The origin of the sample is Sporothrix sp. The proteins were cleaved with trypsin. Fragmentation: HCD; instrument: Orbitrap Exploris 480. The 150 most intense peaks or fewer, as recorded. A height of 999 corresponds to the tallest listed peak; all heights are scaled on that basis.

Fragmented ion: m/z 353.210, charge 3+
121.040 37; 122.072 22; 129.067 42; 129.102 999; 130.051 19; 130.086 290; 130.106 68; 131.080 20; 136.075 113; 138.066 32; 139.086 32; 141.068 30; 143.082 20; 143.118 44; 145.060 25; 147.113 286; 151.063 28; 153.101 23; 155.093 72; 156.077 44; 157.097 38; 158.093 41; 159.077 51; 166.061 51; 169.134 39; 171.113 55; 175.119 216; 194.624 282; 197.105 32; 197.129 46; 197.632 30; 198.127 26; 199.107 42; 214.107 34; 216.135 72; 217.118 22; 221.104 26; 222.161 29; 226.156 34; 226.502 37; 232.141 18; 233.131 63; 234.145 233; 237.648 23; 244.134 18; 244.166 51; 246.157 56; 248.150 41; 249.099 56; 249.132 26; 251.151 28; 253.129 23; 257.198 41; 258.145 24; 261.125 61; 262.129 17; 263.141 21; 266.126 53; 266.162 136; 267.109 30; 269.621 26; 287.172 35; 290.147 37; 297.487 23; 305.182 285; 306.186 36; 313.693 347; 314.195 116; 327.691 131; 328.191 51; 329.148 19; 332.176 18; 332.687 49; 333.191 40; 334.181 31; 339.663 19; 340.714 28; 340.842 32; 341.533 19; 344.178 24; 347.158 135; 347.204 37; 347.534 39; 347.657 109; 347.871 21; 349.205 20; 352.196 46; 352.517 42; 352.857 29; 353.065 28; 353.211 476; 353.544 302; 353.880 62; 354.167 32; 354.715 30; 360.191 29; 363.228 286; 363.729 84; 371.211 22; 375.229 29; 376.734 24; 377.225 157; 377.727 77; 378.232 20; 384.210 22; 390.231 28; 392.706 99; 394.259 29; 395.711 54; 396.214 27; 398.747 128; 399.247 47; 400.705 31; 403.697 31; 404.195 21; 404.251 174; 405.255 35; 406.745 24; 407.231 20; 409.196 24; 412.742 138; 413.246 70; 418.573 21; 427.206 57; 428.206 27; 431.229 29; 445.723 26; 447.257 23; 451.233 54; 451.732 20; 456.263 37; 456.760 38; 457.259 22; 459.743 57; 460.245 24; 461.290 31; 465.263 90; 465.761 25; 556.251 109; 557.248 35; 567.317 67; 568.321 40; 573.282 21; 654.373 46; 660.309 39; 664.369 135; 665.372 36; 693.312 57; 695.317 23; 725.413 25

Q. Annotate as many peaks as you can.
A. 147.113 y1 | 234.145 y2 | 305.182 y3 | 404.251 y4 | 567.317 y5 | 664.369 y6 | 332.687 y6^2+ | 266.162 b2 | 394.259 b3 | 246.157 b4^2+ | 654.373 b5 | 327.691 b5^2+ | 377.225 b6^2+ | 412.742 b7^2+ | 456.263 b8^2+ | 129.102 y1-18 | 130.086 y1-17 | 216.135 y2-18 | 217.118 y2-17 | 287.172 y3-18 | 248.150 b2-18 | 249.132 b2-17 | 237.648 b4-17^2+ | 447.257 b8-18^2+ | 347.204 precursor-18^3+ | 347.534 precursor-17^3+ | 353.211 precursor^3+ | 258.145 int VAS | 360.191 int PYV | 431.229 int PYVA | 136.075 imm Y | 130.106 y1-18 iso1 | 306.186 y3 iso1 | 328.191 b5^2+ iso1 | 333.191 y6^2+ iso1 | 347.871 precursor-17^3+ iso1 | 353.544 precursor^3+ iso1 | 353.880 precursor^3+ iso2 | 377.727 b6^2+ iso1 | 378.232 b6^2+ iso2 | 405.255 y4 iso1 | 413.246 b7^2+ iso1 | 456.760 b8^2+ iso1 | 457.259 b8^2+ iso2 | 568.321 y5 iso1 | 665.372 y6 iso1

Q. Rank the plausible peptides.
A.
1. HKKPYVASK [confident, 99%]

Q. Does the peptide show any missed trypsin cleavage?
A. The peptide has 1, after K2.